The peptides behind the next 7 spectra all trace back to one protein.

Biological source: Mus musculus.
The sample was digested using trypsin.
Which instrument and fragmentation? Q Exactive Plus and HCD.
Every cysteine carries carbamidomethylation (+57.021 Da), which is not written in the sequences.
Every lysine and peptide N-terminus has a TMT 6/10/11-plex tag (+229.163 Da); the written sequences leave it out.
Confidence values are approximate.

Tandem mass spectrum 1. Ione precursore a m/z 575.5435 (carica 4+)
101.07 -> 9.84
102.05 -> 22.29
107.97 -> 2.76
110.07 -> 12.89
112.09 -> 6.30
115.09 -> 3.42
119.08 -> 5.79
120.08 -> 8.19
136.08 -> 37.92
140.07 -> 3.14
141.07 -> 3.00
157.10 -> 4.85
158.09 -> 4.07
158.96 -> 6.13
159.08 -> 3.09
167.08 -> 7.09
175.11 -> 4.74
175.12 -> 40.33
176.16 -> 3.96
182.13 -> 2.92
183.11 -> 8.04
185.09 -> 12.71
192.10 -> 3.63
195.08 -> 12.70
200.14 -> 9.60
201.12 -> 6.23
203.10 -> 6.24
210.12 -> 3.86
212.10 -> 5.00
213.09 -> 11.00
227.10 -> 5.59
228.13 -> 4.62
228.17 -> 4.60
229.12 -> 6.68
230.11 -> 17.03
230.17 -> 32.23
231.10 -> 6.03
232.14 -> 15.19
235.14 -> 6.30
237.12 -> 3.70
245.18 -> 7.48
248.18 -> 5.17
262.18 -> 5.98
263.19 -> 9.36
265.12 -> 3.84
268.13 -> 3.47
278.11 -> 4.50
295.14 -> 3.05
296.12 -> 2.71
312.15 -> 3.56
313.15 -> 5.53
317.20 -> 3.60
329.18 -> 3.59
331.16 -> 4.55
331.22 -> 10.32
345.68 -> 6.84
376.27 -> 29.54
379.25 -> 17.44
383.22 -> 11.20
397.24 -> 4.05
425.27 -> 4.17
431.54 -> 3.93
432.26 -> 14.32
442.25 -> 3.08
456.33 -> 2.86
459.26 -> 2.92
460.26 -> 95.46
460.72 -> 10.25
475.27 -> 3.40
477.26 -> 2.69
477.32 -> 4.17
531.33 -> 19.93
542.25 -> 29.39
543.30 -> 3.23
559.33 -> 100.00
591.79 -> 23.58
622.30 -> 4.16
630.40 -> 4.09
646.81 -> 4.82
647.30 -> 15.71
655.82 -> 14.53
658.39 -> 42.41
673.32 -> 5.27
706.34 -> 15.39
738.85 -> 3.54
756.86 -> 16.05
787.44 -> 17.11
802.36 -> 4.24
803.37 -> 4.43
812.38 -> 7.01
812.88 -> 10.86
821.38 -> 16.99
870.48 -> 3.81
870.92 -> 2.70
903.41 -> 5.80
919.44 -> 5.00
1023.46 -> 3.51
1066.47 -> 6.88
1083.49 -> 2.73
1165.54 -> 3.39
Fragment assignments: 175.12 = y1 +R | 432.26 = y3 +TR | 345.68 = y5^2 +EE | 460.72 = y7^2 +TE | 1083.49 = y8 +Y | 542.25 = y8^2 | 591.79 = y9^2 +V | 655.82 = y10^2 +Q | 706.34 = y11^2 +T | 756.86 = y12^2 +T | 821.38 = y13^2 +E | 870.92 = y14^2 +V | 331.22 = b1 +T | 460.26 = b2 +E | 559.33 = b3 +V | 658.39 = b4 +V | 787.44 = b5 +E | 158.09 = y1-NH3 | 543.30 = y4-H2O | 673.32 = y5-NH3 | 802.36 = y6-NH3 | 903.41 = y7-NH3 | 1066.47 = y8-NH3 | 1165.54 = y9-NH3 | 646.81 = y10-H2O^2 | 647.30 = y10-NH3^2 | 812.38 = y13-H2O^2 | 812.88 = y13-NH3^2 | 442.25 = b2-H2O | 870.48 = b6-H2O | 531.33 = a3 | 630.40 = a4 | 175.11 = int. TT-CO | 185.09 = int. TT-H2O | 200.14 = int. QV-CO | 201.12 = int. EV-CO | 203.10 = int. TT | 212.10 = int. TQ-H2O | 213.09 = int. ET-H2O | 228.13 = int. QV | 229.12 = int. EV | 230.11 = int. TQ | 231.10 = int. ET | 237.12 = int. YT-CO | 265.12 = int. YT | 313.15 = int. TTQ-H2O | 329.18 = int. TQV | 331.16 = int. TTQ | 101.07 = immonium Q | 102.05 = immonium E | 112.09 = immonium R-NH3 | 136.08 = immonium Y | 230.17 = intact tag
Peptide matches:
1. TEVVETTQVYTEEETRR, probability 99%

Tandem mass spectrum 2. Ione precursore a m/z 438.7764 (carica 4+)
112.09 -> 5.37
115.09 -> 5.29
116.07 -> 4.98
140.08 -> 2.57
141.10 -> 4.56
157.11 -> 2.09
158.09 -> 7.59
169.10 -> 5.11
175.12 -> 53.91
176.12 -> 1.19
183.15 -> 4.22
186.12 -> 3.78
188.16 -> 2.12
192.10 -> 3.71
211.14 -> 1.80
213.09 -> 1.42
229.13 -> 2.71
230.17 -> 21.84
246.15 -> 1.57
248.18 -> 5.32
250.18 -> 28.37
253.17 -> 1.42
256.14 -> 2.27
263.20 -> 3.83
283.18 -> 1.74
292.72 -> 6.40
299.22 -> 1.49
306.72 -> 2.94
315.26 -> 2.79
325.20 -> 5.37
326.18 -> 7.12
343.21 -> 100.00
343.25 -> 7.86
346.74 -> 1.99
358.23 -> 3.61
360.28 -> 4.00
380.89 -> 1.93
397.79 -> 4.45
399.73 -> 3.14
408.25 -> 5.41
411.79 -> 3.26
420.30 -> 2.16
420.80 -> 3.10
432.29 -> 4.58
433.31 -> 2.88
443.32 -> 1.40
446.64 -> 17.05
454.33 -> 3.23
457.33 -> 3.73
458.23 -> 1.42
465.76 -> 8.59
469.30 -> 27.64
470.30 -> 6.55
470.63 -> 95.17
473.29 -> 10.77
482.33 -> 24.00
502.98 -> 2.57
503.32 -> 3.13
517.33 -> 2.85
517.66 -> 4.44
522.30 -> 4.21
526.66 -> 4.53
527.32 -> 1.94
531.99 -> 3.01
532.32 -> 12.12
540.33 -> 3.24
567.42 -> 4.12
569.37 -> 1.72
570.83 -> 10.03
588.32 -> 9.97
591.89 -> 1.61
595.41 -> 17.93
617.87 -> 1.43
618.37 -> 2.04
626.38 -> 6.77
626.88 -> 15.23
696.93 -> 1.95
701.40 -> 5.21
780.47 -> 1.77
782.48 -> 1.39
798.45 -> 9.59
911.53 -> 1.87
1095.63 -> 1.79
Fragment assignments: 175.12 = y1 +R | 246.15 = y2 +A | 343.21 = y3 +P | 458.23 = y4 +D | 408.25 = y5^2 +K | 465.76 = y6^2 +D | 522.30 = y7^2 +L | 570.83 = y8^2 +P | 380.89 = y8^3 | 343.25 = b1 +L | 250.18 = b2^2 +R | 306.72 = b3^2 +L | 411.79 = b5^2 +PL | 469.30 = b6^2 +D | 432.29 = b7^3 +K | 470.63 = b8^3 +D | 502.98 = b9^3 +P | 526.66 = b10^3 +A | 157.11 = y1-H2O | 158.09 = y1-NH3 | 229.13 = y2-NH3 | 325.20 = y3-H2O | 326.18 = y3-NH3 | 618.37 = y9-H2O^2 | 482.33 = b2-NH3 | 595.41 = b3-NH3 | 346.74 = b4-NH3^2 | 696.93 = b8-NH3^2 | 315.26 = a1 | 141.10 = int. PA-CO | 169.10 = int. PA | 183.15 = int. LP-CO | 211.14 = int. LP | 213.09 = int. DP | 473.29 = int. DK | 588.32 = int. DKD | 701.40 = int. LDKD | 798.45 = int. PLDKD | 112.09 = immonium R-NH3 | 230.17 = intact tag | 503.32 = b9^3 iso1
Peptide matches:
1. LRLPLDKDPAR, probability 99%

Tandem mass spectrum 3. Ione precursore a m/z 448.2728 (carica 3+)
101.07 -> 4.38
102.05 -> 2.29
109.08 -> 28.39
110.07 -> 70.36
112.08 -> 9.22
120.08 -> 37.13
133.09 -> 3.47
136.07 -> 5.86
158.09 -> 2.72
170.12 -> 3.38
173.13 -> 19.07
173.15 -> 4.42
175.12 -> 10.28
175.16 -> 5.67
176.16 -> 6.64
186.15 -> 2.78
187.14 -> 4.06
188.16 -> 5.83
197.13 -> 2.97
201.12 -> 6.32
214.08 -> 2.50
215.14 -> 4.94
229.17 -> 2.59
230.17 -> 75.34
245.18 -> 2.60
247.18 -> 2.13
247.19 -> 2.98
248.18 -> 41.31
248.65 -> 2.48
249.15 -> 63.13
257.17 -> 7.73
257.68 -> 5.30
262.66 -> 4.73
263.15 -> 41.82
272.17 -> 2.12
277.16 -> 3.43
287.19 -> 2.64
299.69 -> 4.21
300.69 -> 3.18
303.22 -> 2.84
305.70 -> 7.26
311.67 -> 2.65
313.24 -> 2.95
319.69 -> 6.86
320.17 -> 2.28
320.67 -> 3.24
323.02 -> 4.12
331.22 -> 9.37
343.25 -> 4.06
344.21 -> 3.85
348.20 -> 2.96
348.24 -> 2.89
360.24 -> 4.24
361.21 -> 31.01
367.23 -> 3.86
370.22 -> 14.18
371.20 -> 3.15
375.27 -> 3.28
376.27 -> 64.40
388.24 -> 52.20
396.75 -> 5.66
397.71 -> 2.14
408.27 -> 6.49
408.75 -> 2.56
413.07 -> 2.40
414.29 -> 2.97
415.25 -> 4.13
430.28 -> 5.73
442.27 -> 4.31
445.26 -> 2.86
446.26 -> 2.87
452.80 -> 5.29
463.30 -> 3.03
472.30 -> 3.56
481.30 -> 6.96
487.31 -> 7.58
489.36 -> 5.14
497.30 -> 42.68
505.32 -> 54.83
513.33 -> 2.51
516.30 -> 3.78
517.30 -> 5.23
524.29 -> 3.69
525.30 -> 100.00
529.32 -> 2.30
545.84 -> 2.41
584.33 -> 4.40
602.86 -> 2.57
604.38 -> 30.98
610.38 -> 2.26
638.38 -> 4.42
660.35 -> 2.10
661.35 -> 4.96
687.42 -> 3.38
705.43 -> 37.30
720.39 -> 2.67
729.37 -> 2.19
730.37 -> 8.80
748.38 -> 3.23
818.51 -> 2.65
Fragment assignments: 376.27 = y1 +K | 505.32 = y2 +E | 604.38 = y3 +V | 705.43 = y4 +T | 818.51 = y5 +I | 331.22 = b1 +T | 388.24 = b2 +G | 525.30 = b3 +H | 263.15 = b3^2 | 638.38 = b4 +I | 319.69 = b4^2 | 370.22 = b5^2 +T | 487.31 = y2-H2O | 687.42 = y4-H2O | 344.21 = y4-H2O^2 | 361.21 = b5-H2O^2 | 303.22 = a1 | 360.24 = a2 | 497.30 = a3 | 610.38 = a4 | 442.27 = precursor-H2O^3 | 173.13 = int. TV-CO | 187.14 = int. IT-CO | 197.13 = int. IT-H2O | 201.12 = int. TV | 215.14 = int. IT | 102.05 = immonium E | 110.07 = immonium H | 230.17 = intact tag
Peptide matches:
1. TGHITVEK, probability 99%

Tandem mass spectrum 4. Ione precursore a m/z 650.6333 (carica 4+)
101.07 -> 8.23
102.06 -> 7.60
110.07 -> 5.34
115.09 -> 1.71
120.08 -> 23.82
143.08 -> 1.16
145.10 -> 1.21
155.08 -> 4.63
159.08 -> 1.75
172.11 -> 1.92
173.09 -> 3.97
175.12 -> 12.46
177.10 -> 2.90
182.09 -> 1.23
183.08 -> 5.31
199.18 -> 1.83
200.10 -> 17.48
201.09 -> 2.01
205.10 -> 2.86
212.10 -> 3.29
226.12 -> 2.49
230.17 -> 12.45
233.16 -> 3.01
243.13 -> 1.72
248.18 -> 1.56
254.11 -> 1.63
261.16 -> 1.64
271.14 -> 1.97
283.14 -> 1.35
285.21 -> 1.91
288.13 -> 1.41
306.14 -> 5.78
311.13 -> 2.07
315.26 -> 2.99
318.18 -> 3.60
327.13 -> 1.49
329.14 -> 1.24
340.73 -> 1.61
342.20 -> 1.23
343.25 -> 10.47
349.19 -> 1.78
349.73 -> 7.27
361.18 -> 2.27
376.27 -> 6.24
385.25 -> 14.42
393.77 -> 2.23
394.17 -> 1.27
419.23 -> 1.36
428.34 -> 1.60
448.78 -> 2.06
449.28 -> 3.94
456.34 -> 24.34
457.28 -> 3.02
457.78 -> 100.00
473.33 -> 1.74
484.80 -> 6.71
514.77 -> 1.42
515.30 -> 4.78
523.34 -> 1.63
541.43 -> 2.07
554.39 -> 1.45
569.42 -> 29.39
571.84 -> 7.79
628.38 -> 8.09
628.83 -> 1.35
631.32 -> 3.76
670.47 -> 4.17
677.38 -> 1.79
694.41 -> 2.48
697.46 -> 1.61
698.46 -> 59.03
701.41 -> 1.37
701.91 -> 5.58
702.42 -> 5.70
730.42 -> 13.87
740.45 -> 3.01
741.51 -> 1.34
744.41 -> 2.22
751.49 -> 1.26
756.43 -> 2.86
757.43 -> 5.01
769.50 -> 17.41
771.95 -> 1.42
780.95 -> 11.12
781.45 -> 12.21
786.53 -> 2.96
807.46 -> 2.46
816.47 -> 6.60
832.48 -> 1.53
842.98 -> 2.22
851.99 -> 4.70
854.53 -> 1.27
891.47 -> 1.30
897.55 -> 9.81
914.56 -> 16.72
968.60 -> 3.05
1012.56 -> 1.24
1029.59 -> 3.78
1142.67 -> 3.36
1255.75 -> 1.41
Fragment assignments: 175.12 = y1 +R | 361.18 = y3 +GE | 914.56 = y6 +PVK | 457.78 = y6^2 | 1029.59 = y7 +D | 515.30 = y7^2 | 1142.67 = y8 +L | 571.84 = y8^2 | 1255.75 = y9 +L | 628.38 = y9^2 | 701.91 = y10^2 +F | 730.42 = y11^2 +G | 780.95 = y12^2 +T | 816.47 = y13^2 +A | 851.99 = y14^2 +A | 343.25 = b1 +L | 456.34 = b2 +L | 569.42 = b3 +L | 698.46 = b4 +E | 769.50 = b5 +A | 897.55 = b6 +Q | 968.60 = b7 +A | 701.41 = y4-NH3 | 448.78 = y6-H2O^2 | 1012.56 = y7-NH3 | 771.95 = y12-H2O^2 | 807.46 = y13-H2O^2 | 842.98 = y14-H2O^2 | 751.49 = b5-H2O | 315.26 = a1 | 428.34 = a2 | 541.43 = a3 | 670.47 = a4 | 741.51 = a5 | 115.09 = int. AA-CO | 143.08 = int. AA | 145.10 = int. AT-CO | 155.08 = int. AT-H2O | 159.08 = int. TG | 172.11 = int. AQ-CO | 173.09 = int. AT | 177.10 = int. GF-CO | 183.08 = int. EA-H2O | 200.10 = int. AQ | 201.09 = int. EA | 205.10 = int. GF | 233.16 = int. FL-CO | 243.13 = int. LE | 261.16 = int. FL | 271.14 = int. AQA | 288.13 = int. TGF-H2O | 306.14 = int. TGF | 311.13 = int. EAQ-H2O | 318.18 = int. GFL | 329.14 = int. EAQ | 342.20 = int. LLD | 419.23 = int. TGFL | 554.39 = int. PVK | 740.45 = int. PVKGE | 101.07 = immonium Q | 102.06 = immonium E | 120.08 = immonium F | 230.17 = intact tag | 702.42 = y10^2 iso1 | 781.45 = y12^2 iso1
Peptide matches:
1. LLLEAQAATGFLLDPVKGER, probability 99%

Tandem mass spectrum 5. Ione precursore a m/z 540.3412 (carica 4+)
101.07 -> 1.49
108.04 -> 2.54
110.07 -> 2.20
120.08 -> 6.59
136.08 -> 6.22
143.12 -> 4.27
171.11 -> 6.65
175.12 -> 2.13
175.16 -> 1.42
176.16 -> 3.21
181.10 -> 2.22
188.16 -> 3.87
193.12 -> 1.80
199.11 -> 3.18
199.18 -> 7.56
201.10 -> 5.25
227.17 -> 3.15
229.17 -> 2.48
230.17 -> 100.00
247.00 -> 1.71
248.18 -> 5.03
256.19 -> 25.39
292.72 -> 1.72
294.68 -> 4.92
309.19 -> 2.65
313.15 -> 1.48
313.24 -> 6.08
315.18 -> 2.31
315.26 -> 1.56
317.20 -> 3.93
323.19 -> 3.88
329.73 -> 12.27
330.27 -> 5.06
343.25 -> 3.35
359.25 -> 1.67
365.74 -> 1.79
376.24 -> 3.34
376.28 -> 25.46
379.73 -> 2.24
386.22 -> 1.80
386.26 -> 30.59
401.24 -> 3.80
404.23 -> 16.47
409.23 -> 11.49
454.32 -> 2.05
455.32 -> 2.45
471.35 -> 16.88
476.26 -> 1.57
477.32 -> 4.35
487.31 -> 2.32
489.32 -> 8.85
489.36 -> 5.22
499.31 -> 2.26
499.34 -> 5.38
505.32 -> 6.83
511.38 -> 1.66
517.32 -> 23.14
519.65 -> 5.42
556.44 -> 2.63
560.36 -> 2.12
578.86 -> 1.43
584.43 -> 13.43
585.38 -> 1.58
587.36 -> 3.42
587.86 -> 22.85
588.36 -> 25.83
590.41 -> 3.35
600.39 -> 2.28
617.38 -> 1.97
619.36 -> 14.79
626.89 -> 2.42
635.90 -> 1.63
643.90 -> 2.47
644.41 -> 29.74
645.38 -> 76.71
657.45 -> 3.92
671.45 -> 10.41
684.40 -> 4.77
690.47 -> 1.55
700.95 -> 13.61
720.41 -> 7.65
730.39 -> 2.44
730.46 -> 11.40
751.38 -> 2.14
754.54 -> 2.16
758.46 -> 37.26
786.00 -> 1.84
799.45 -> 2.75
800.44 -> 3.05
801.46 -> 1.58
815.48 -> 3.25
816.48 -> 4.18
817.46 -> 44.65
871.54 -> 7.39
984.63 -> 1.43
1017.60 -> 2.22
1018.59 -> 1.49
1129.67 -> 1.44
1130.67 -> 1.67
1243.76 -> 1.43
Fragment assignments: 376.28 = y1 +K | 505.32 = y2 +E | 619.36 = y3 +N | 720.41 = y4 +T | 817.46 = y5 +P | 409.23 = y5^2 | 587.86 = y6^2 +K | 644.41 = y7^2 +L | 700.95 = y8^2 +L | 786.00 = y10^2 +GL | 317.20 = b1 +S | 404.23 = b2 +S | 517.32 = b3 +I | 588.36 = b4 +A | 645.38 = b5 +G | 758.46 = b6 +L | 871.54 = b7 +L | 984.63 = b8 +L | 671.45 = b9^2 +K | 359.25 = y1-NH3 | 487.31 = y2-H2O | 799.45 = y5-H2O | 800.44 = y5-NH3 | 578.86 = y6-H2O^2 | 635.90 = y7-NH3^2 | 386.22 = b2-H2O | 499.31 = b3-H2O | 376.24 = a2 | 489.32 = a3 | 560.36 = a4 | 617.38 = a5 | 730.46 = a6 | 143.12 = int. GL-CO | 171.11 = int. GL | 181.10 = int. PT-H2O | 199.11 = int. PT | 199.18 = int. LL-CO | 227.17 = int. LL | 313.15 = int. PTN | 455.32 = int. KP | 471.35 = int. LK | 584.43 = int. LLK | 230.17 = intact tag
Peptide matches:
1. SSIAGLLLKPTNEK, probability 99%

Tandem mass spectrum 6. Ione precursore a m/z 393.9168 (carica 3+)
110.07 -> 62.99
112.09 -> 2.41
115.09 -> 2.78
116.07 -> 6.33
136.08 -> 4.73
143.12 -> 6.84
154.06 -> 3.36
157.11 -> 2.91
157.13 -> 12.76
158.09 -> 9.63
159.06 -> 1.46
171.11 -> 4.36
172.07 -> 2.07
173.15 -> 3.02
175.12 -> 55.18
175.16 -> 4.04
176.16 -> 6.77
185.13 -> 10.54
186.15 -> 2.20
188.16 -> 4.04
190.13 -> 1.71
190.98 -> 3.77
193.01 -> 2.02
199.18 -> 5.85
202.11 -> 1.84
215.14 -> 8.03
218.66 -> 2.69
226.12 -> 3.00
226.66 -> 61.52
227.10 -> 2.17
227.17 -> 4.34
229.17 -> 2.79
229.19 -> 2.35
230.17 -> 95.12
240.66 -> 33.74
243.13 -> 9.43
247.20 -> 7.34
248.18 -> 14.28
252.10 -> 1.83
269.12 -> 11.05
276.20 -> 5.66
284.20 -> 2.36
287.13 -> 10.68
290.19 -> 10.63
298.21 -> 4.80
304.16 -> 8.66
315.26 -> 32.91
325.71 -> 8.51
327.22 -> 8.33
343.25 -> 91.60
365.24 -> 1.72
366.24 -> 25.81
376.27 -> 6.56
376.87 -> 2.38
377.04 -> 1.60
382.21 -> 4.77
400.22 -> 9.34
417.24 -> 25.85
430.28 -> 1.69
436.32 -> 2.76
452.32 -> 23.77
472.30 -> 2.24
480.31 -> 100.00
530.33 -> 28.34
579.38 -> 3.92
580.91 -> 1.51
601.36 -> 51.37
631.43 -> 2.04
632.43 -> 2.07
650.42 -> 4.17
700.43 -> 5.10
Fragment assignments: 175.12 = y1 +R | 304.16 = y2 +E | 417.24 = y3 +L | 530.33 = y4 +I | 601.36 = y5 +A | 700.43 = y6 +V | 343.25 = b1 +L | 480.31 = b2 +H | 240.66 = b2^2 | 579.38 = b3 +V | 290.19 = b3^2 | 650.42 = b4 +A | 325.71 = b4^2 | 157.11 = y1-H2O | 158.09 = y1-NH3 | 287.13 = y2-NH3 | 400.22 = y3-NH3 | 315.26 = a1 | 452.32 = a2 | 143.12 = int. VA-CO | 157.13 = int. AI-CO | 171.11 = int. VA | 185.13 = int. AI | 199.18 = int. IL-CO | 215.14 = int. LE-CO | 227.17 = int. IL | 243.13 = int. LE | 284.20 = int. VAI | 298.21 = int. AIL | 110.07 = immonium H | 112.09 = immonium R-NH3 | 230.17 = intact tag
Peptide matches:
1. LHVAILER, probability 99%

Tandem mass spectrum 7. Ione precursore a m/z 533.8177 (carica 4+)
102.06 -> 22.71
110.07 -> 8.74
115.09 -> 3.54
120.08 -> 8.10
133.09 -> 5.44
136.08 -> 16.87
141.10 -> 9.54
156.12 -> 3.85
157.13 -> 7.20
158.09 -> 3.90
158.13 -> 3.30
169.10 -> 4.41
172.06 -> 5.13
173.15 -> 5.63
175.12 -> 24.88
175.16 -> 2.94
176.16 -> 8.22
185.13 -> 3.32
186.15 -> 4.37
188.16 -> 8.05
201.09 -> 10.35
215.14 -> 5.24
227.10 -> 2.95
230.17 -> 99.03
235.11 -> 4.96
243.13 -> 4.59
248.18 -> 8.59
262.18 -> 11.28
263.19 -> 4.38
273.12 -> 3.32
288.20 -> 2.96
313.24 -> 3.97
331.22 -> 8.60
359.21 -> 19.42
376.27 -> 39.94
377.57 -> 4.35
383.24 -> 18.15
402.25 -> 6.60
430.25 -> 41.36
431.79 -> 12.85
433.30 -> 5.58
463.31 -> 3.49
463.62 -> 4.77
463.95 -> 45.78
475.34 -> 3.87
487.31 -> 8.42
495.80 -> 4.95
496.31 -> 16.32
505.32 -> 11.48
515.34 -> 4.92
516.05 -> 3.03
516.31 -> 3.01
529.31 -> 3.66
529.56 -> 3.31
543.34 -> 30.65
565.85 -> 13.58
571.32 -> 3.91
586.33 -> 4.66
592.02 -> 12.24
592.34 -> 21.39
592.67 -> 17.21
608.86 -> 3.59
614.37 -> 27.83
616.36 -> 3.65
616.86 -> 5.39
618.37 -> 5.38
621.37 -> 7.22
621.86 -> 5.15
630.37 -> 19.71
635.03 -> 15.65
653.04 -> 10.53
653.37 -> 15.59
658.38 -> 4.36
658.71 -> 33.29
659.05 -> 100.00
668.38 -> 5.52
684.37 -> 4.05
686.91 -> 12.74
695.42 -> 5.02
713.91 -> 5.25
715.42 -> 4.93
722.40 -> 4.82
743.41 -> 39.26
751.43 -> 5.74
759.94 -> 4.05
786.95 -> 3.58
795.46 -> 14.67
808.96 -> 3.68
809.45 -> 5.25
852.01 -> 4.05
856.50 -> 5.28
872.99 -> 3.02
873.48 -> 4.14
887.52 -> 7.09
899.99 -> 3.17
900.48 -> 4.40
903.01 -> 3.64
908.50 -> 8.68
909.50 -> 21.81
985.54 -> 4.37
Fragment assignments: 376.27 = y1 +K | 505.32 = y2 +E | 431.79 = y3^2 +K | 496.31 = y4^2 +E | 383.24 = y5^3 +R | 695.42 = y7^2 +LE | 463.95 = y7^3 | 759.94 = y8^2 +E | 795.46 = y9^2 +A | 852.01 = y10^2 +I | 887.52 = y11^2 +A | 592.02 = y11^3 | 359.21 = b1 +E | 430.25 = b2 +A | 543.34 = b3 +I | 614.37 = b4 +A | 743.41 = b5 +E | 856.50 = b6 +L | 985.54 = b7 +E | 571.32 = b8^2 +R | 586.33 = b11^3 +EKE | 487.31 = y2-H2O | 565.85 = y5-NH3^2 | 630.37 = y6-NH3^2 | 686.91 = y7-NH3^2 | 751.43 = y8-NH3^2 | 786.95 = y9-NH3^2 | 402.25 = a2 | 515.34 = a3 | 715.42 = a5 | 529.31 = precursor-H2O^4 | 529.56 = precursor-NH3^4 | 157.13 = int. AI-CO | 185.13 = int. AI | 201.09 = int. AE | 215.14 = int. EL-CO | 243.13 = int. EL | 102.06 = immonium E | 230.17 = intact tag
Peptide matches:
1. EAIAELEREKEK, probability 99%

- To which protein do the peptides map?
  Plectin (Plec, Q9QXS1).